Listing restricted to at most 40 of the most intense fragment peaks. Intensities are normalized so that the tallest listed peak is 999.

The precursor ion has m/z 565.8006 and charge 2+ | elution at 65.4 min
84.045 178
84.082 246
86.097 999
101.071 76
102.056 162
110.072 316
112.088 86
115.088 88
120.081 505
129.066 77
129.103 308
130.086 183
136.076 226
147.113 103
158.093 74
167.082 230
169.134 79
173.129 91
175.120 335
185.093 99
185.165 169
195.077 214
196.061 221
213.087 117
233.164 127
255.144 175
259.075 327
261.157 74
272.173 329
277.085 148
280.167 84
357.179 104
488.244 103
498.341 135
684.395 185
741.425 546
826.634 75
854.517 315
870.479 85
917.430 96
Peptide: EM(+15.99)LGGEIIPR
Match confidence: confident, 99%
Elemental formula: C48H83N13O16S
Theoretical neutral mass: 1129.5801 Da
Precursor mass error: +5.7 ppm
Intensity explained: 52%
Backbone bonds with an ion: 6 of 9
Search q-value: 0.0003
Order taken from the database: E1-M2, G5-E6
Peaks accounted for: 84.045 -> imm(E-H2O), 86.097 -> imm(L/I), 102.056 -> a1, 112.088 -> imm(R-NH3), 158.093 -> y1-NH3, 175.120 -> y1, 213.087 -> b2-CH4SO, 255.144 -> y2-NH3, 259.075 -> b2-H2O, 272.173 -> y2, 277.085 -> b2, 357.179 -> internal LGGE, 498.341 -> y4, 684.395 -> y6, 741.425 -> y7, 854.517 -> y8

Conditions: The sample was obtained from Homo sapiens. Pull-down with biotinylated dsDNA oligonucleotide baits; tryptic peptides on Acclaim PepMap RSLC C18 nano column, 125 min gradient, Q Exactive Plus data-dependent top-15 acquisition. Conditions of this sample: treatment: bait: dsDNA with 8-oxo-riboG. The peptides result from digestion with trypsin. The data were collected using HCD fragmentation.